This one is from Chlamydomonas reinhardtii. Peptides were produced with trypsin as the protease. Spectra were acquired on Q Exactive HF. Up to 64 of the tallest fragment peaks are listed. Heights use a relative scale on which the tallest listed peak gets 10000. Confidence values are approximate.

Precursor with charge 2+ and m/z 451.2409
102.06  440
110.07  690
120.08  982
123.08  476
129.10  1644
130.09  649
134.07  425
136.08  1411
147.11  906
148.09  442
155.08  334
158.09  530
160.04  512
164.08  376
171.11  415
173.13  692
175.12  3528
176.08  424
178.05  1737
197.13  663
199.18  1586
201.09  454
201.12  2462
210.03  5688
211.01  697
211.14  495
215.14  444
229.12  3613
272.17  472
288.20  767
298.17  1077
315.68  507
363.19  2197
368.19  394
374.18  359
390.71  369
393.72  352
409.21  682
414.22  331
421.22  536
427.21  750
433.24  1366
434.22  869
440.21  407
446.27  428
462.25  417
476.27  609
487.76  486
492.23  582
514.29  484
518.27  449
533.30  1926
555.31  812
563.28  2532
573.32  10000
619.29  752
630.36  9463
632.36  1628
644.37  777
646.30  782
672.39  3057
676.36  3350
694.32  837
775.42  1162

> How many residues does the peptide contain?
The peptide has 9 residues.

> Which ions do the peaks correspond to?
175.12	y1
446.27	y4
533.30	y5
630.36	y6
315.68	y6(2+)
201.09	b2
158.09	y1-17

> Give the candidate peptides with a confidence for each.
{"(ac)-ASAPSLASR": 0.99}
Probable co-eluting peptide: VEVPLSEK, 2+, precursor 450.76. Ions: y1 147.11, b2 229.12, y3 363.19, y4 476.27, y5 573.32, y6 672.39